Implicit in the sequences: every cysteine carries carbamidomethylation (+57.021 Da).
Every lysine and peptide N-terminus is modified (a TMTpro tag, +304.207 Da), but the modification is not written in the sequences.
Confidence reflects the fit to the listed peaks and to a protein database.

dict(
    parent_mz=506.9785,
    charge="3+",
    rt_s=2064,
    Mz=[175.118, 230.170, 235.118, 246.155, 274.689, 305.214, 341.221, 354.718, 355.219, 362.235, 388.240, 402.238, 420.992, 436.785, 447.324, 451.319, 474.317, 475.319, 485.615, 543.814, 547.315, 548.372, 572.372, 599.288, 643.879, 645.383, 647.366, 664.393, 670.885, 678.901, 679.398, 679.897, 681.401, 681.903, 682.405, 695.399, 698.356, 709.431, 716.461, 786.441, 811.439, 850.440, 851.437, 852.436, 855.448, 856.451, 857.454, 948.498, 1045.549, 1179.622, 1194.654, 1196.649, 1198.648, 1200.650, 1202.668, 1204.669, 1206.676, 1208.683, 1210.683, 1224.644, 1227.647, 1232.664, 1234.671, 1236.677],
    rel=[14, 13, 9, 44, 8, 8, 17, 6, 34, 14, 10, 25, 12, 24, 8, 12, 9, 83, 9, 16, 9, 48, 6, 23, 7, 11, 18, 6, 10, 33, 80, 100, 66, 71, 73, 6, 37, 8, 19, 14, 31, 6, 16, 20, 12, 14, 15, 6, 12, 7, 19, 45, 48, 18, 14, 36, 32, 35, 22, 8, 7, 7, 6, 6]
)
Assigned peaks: 451.319 y1 +K, 548.372 y2 +P, 274.689 y2²⁺, 716.461 y4 +PA, 436.785 y5²⁺ +R, 362.235 b1 +G, 475.319 b2 +L, 647.366 b4 +GD, 402.238 b5²⁺ +R, 786.441 b5-NH3, 447.324 a2, 305.214 cleaved tag
Putative IDs: {"GLGDRPAPK": "99%"}
Mods: only the fixed ones | Monoisotopic mass: 1517.9175 Da | Matched intensity: 19% | Measured neutral mass: 1517.914 Da
Probably co-isolated: GIPHLVTHDAR, charge 3, m/z 507.29; its peaks: 175.118 y1, 246.155 y2, 572.372 b3, 599.288 y5, 698.356 y6, 709.431 b4, 811.439 y7, 948.498 y8, 1045.549 y9

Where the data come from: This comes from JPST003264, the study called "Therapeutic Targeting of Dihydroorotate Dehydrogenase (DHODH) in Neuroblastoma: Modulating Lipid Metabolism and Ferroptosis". Organism: Homo sapiens. Experimental condition: strain: SK-N-BE(2)C; material: cells; medium: DMEM with 10% fetal bovine serum; mixed conditions: Regorafenib vs DMSO vehicle, DHODH shRNA knockdown vs LacZ control; fraction: fraction 7. Digested with trypsin. Setup: Orbitrap Fusion Lumos, HCD.